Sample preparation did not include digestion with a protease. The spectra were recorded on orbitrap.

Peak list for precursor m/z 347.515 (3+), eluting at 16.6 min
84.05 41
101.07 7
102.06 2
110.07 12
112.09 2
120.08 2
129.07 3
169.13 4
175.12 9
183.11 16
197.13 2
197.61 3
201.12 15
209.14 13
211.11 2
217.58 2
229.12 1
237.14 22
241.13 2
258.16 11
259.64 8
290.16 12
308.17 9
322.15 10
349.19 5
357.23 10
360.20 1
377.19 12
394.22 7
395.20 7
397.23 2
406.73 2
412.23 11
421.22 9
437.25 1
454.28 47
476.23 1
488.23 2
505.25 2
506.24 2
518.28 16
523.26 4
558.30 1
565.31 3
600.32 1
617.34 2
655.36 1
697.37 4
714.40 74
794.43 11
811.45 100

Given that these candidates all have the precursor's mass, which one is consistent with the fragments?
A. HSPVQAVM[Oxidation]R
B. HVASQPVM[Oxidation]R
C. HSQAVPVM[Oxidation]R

(B)
Matched b and y fragment ions: 4 for A, 10 for B and 8 for C.

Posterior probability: 99%
Fragment matches:
84.05	immonium Q-NH3
101.07	immonium Q
110.07	immonium H
112.09	immonium R-NH3
175.12	y1
209.14	a2
237.14	b2
258.16	y2-CH4SO
259.64	y4++
290.16	b3-H2O
308.17	b3
322.15	y2
357.23	y3-CH4SO
360.20	b7++
377.19	b4-H2O
395.20	b4
421.22	y3
454.28	y4-CH4SO
505.25	b5-H2O
506.24	b5-NH3
518.28	y4
523.26	b5